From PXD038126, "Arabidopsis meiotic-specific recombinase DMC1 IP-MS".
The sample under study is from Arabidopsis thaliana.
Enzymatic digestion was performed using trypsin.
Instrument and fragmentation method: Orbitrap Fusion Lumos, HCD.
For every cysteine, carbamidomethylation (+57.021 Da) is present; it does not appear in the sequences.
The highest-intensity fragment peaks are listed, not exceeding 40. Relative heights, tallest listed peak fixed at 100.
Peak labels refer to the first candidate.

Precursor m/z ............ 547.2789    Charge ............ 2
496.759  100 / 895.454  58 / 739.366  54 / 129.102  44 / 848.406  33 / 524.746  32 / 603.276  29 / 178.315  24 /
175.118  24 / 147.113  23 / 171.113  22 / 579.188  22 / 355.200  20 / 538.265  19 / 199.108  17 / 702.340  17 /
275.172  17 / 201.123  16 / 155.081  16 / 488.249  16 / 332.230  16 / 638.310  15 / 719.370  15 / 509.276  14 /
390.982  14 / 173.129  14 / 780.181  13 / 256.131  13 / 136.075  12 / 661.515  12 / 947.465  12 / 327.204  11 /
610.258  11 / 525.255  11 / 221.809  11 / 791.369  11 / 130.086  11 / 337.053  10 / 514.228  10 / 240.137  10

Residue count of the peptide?
It contains 10 residues.

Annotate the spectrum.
{"y9^2+": 496.759, "y8": 895.454, "y6": 739.366, "y1-H2O": 129.102, "y1": 147.113, "a2": 171.113, "b4": 355.200, "b2": 199.108, "y2": 275.172, "VT internal": 201.123, "PG internal": 155.081, "y9-NH3^2+": 488.249, "y5": 638.310, "y4": 509.276, "VT-CO internal": 173.129, "b3": 256.131, "imm(Y)": 136.075, "b9": 947.465, "a4": 327.204, "y1-NH3": 130.086}

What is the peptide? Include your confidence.
TPGVTEAYQK
Estimated probability: 99%
Close rivals: none found